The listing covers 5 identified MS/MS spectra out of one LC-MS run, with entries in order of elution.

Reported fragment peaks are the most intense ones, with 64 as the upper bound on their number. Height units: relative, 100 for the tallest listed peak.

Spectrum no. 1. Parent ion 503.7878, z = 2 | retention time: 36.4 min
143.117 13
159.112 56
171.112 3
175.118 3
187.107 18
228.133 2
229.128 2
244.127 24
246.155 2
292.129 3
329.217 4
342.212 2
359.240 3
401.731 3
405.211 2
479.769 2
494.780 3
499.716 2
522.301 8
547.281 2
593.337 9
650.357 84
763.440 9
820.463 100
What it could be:
#1 SVGIGAYLAR (prob. 99%)
PTMs: none
Error: +0.3 ppm
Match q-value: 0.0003
Annotated peaks:
143.117 13 GI-CO internal
159.112 56 a(2)
171.112 3 GI internal
175.118 3 y(1)
187.107 18 b(2)
228.133 2 GIG internal
229.128 2 y(2)-NH3
244.127 24 b(3)
246.155 2 y(2)
292.129 3 GAY internal
329.217 4 n/a
342.212 2 y(3)-NH3
359.240 3 y(3)
401.731 3 n/a
405.211 2 IGAY internal
479.769 2 n/a
494.780 3 precursor-H2O²⁺
499.716 2 n/a
522.301 8 y(4)
547.281 2 n/a
593.337 9 y(5)
650.357 84 y(6)
763.440 9 y(7)
820.463 100 y(8)

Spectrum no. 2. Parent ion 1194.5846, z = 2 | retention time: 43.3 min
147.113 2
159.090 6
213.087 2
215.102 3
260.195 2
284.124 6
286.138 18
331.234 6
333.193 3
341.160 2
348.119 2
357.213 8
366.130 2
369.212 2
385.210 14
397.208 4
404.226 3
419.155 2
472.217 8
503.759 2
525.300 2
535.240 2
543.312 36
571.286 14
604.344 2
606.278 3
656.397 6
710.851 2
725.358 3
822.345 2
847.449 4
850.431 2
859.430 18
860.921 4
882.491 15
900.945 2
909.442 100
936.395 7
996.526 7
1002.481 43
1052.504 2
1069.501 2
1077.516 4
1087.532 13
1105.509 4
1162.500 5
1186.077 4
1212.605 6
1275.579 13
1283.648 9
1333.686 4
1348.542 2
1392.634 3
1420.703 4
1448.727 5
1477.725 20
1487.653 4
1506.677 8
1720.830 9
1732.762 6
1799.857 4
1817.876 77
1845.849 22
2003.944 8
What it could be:
#1 VDAVWPGWGHASENPELPDALK (prob. 99%)
PTMs: none
Error: +0.0 ppm
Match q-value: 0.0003
Annotated peaks:
147.113 2 y(1)
159.090 6 imm(W)
213.087 2 PD internal
215.102 3 b(2)
260.195 2 y(2)
284.124 6 PDA internal
286.138 18 b(3)
331.234 6 y(3)
333.193 3 n/a
341.160 2 WPG internal
348.119 2 n/a
357.213 8 a(4)
366.130 2 n/a
369.212 2 n/a
385.210 14 b(4)
397.208 4 LPDA internal
404.226 3 n/a
419.155 2 n/a
472.217 8 DAVW internal
503.759 2 n/a
525.300 2 y(5)-H2O
535.240 2 PGWGH internal
543.312 36 y(5)
571.286 14 b(5)
604.344 2 n/a
606.278 3 PGWGHA internal
656.397 6 y(6)
710.851 2 y(13)²⁺
725.358 3 b(7)
822.345 2 n/a
847.449 4 n/a
850.431 2 n/a
859.430 18 n/a
860.921 4 y(16)²⁺
882.491 15 y(8)
900.945 2 n/a
909.442 100 y(17)²⁺
936.395 7 n/a
996.526 7 y(9)
1002.481 43 y(18)²⁺
1052.504 2 n/a
1069.501 2 n/a
1077.516 4 n/a
1087.532 13 y(20)²⁺
1105.509 4 b(10)
1162.500 5 n/a
1186.077 4 precursor-NH3²⁺
1212.605 6 y(11)
1275.579 13 n/a
1283.648 9 y(12)
1333.686 4 n/a
1348.542 2 n/a
1392.634 3 b(13)
1420.703 4 y(13)
1448.727 5 n/a
1477.725 20 y(14)
1487.653 4 n/a
1506.677 8 b(14)
1720.830 9 y(16)
1732.762 6 b(16)
1799.857 4 y(17)-H2O
1817.876 77 y(17)
1845.849 22 b(17)
2003.944 8 y(18)

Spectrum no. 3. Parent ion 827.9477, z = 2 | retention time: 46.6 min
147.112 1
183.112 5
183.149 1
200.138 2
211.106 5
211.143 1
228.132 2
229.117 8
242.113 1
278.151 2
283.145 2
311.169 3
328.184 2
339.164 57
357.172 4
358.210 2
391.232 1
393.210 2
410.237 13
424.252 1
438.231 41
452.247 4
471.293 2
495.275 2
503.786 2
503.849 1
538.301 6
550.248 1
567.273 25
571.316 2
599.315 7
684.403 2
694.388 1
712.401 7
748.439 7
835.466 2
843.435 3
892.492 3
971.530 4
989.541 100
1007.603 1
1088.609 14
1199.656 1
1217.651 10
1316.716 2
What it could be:
#1 [Gln->pyro-Glu]-QVQVEVPGSPIFIMK (prob. 99%)
PTMs: cyclisation to pyroglutamate on the N-terminus
Error: +0.5 ppm
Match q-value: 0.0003
Annotated peaks:
147.112 1 y(1)
183.112 5 a(2)
183.149 1 PI-CO internal
200.138 2 VQ-CO internal
211.106 5 b(2)
211.143 1 PI internal
228.132 2 VQ internal
229.117 8 VE internal
242.113 1 PGS internal
278.151 2 y(2)
283.145 2 n/a
311.169 3 a(3)
328.184 2 VEV internal
339.164 57 b(3)
357.172 4 QVE internal
358.210 2 PIF internal
391.232 1 y(3)
393.210 2 n/a
410.237 13 a(4)
424.252 1 n/a
438.231 41 b(4)
452.247 4 PGSPI internal
471.293 2 PIFI internal
495.275 2 y(9)²⁺
503.786 2 n/a
503.849 1 n/a
538.301 6 y(4)
550.248 1 b(5)-NH3
567.273 25 b(5)
571.316 2 n/a
599.315 7 PGSPIF internal
684.403 2 n/a
694.388 1 n/a
712.401 7 n/a
748.439 7 y(6)
835.466 2 y(7)
843.435 3 n/a
892.492 3 y(8)
971.530 4 y(9)-H2O
989.541 100 y(9)
1007.603 1 n/a
1088.609 14 y(10)
1199.656 1 n/a
1217.651 10 y(11)
1316.716 2 y(12)

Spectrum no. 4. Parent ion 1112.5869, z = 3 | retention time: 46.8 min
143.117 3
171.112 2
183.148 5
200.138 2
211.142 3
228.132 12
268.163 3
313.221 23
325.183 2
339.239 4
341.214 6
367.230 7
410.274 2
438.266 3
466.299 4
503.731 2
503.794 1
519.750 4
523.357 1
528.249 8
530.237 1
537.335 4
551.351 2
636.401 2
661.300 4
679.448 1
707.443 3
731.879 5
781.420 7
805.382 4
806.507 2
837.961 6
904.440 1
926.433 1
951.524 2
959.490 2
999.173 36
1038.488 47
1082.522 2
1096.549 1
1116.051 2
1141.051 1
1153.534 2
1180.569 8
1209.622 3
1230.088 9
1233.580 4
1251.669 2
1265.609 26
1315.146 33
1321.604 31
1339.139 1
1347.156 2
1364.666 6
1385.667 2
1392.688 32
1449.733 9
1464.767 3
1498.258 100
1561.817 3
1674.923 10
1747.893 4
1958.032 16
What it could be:
#1 LGGIPIGVVAVETQTVMHVIPADPGQLDSHER (prob. 99%)
PTMs: none
Error: +1.4 ppm
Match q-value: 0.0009
Annotated peaks:
143.117 3 a(2)
171.112 2 b(2)
183.148 5 IP-CO internal
200.138 2 a(3)
211.142 3 IP internal
228.132 12 b(3)
268.163 3 GIP internal
313.221 23 a(4)
325.183 2 GGIP internal
339.239 4 n/a
341.214 6 b(4)
367.230 7 PIGV internal
410.274 2 a(5)
438.266 3 b(5)
466.299 4 PIGVV internal
503.731 2 n/a
503.794 1 n/a
519.750 4 y(9)²⁺
523.357 1 a(6)
528.249 8 y(4)
530.237 1 n/a
537.335 4 PIGVVA internal
551.351 2 b(6)
636.401 2 n/a
661.300 4 y(12)²⁺
679.448 1 a(8)
707.443 3 b(8)
731.879 5 n/a
781.420 7 n/a
805.382 4 n/a
806.507 2 b(9)
837.961 6 n/a
904.440 1 n/a
926.433 1 n/a
951.524 2 b(19)²⁺
959.490 2 n/a
999.173 36 n/a
1038.488 47 y(9)
1082.522 2 n/a
1096.549 1 n/a
1116.051 2 y(20)²⁺
1141.051 1 n/a
1153.534 2 n/a
1180.569 8 y(21)²⁺
1209.622 3 n/a
1230.088 9 y(22)²⁺
1233.580 4 n/a
1251.669 2 n/a
1265.609 26 y(23)²⁺
1315.146 33 y(24)²⁺
1321.604 31 y(12)
1339.139 1 n/a
1347.156 2 n/a
1364.666 6 y(25)²⁺
1385.667 2 n/a
1392.688 32 n/a
1449.733 9 y(27)²⁺
1464.767 3 n/a
1498.258 100 y(28)²⁺
1561.817 3 n/a
1674.923 10 n/a
1747.893 4 n/a
1958.032 16 n/a

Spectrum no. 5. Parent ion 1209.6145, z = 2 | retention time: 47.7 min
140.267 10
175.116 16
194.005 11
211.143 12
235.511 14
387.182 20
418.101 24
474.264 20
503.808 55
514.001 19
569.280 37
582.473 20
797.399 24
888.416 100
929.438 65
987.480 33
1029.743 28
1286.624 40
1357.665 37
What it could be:
#1 LGSEVTVVEFAADIVPAMDGEIR (prob. 90%)
PTMs: none
Error: -0.2 ppm
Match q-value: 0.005
Annotated peaks:
140.267 10 n/a
175.116 16 y(1)
194.005 11 n/a
211.143 12 n/a
235.511 14 n/a
387.182 20 b(4)
418.101 24 n/a
474.264 20 y(4)
503.808 55 n/a
514.001 19 n/a
569.280 37 b(6)-H2O
582.473 20 n/a
797.399 24 n/a
888.416 100 y(8)
929.438 65 n/a
987.480 33 y(9)
1029.743 28 n/a
1286.624 40 y(12)
1357.665 37 y(13)

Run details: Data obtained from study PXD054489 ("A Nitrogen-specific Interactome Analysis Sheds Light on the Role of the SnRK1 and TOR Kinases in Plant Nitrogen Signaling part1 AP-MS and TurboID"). Species of origin: Arabidopsis thaliana. The study maps nitrogen-dependent interactomes of the SnRK1 and TOR kinase complexes in Arabidopsis PSB-D cell suspension cultures. Bait fusions were analysed by GSrhino affinity purification or TurboID proximity labeling, in triplicate, under 48 h nitrogen starvation or after 1 mM KNO3 repletion (15 min or 1 h), with wild-type or GFP-TurboID negative controls. Sample details: strain: PSB-D cell culture; material: cell suspension culture cells. The digestion used trypsin. The measurements were made on Q Exactive.